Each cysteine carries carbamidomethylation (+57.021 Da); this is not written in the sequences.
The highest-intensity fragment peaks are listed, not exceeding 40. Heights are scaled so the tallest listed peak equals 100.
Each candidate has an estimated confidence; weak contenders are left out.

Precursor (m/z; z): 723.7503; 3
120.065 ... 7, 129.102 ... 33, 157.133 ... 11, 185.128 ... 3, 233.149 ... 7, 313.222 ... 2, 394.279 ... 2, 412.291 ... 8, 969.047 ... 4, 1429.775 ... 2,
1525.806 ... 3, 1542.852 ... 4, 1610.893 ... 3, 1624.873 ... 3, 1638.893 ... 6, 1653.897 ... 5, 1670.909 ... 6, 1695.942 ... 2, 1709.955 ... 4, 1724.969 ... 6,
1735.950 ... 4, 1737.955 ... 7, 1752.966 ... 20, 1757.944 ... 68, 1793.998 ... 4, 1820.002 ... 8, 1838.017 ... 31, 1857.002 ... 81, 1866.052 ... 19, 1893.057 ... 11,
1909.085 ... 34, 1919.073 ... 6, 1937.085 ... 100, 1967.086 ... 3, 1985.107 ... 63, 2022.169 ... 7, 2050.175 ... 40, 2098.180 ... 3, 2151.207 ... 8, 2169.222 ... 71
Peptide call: ALKVSQLQERTGRTAPTVIT
Confidence: 99%
Molecular formula: C93H165N29O30
Theoretical neutral mass: 2168.2277 Da
Share of listed intensity explained: 81%
Bond coverage: 10 of 19
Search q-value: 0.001
From protein: Phosphoglucomutase-1 (PGM1, P36871)
Position in protein: 543-562
Neutral mass: 2168.229 Da
Residues the ladder does not order: Q8-T17
Peak annotations:
- 1937.085: b18
- 1857.002: y17
- 2169.222: precursor
- 1757.944: y16
- 1985.107: y18
- 2050.175: b19
- 1909.085: a18
- 1838.017: b17
- 157.133: a2
- 1820.002: b17-H2O
- 412.291: b4
- 2022.169: a19
- 233.149: y2
- 120.065: y1
- 1919.073: b18-H2O
- 1670.909: y15
- 1653.897: y15-NH3
- 969.047: b18 2+
- 1542.852: y14
- 1967.086: y18-H2O
- 185.128: b2
- 2098.180: y19
- 313.222: b3
- 1429.775: y13
- 394.279: b4-H2O

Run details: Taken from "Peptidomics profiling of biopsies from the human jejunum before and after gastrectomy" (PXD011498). Sample from Homo sapiens. Conditions of this sample: material: jejunum biopsy tissue; extract: peptides, guanidine HCl homogenate, acetonitrile precipitation, HLB solid phase extraction, reduced and alkylated. These peptides were analyzed without prior protease digestion. Measurements were performed with Q Exactive as the instrument.